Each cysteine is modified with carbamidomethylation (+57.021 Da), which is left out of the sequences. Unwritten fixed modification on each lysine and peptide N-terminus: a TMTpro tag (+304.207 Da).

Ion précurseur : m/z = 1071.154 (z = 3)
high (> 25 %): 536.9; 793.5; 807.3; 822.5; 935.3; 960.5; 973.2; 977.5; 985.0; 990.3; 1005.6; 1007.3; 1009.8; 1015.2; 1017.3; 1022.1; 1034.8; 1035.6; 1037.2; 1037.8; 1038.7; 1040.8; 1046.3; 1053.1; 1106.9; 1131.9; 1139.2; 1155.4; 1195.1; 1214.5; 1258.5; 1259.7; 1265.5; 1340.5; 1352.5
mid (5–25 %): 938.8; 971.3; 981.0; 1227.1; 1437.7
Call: DTWVEHWPEEDECQDEENQK (probable)
Modifications: only the fixed ones | Monoisotopic mass: 3210.4333 Da | Matched intensity: 23% | Cleavages seen: 7 of 19 | From protein: Complement C3 (C3, P01024) | Location: 1625-1644 | Precursor neutral mass: 3210.440 Da
Fragment ions: 822.5 y4, 977.5 y13^2, 1139.2 y15^2, 935.3 b5, 536.9 b6^2, 1258.5 b7, 807.3 b10^2, 1009.8 b13^2, 1259.7 b17^2

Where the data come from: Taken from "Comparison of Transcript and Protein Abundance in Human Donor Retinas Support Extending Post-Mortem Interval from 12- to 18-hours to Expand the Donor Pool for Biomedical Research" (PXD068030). This one is from Homo sapiens. Retina punches were lysed in SDS/TEAB by bead beating and sonication, then S-Trap trypsin digested and TMTpro 16-plex labelled. The mixture was split into 20 online high-pH fractions, then run on low-pH 140-min RP LC on an Orbitrap Eclipse with SPS-MS3. Protease used: trypsin. The measurements used Orbitrap Eclipse as the mass spectrometer and CID for fragmentation. Low-resolution MS/MS; allow 0.5 m/z on fragment masses.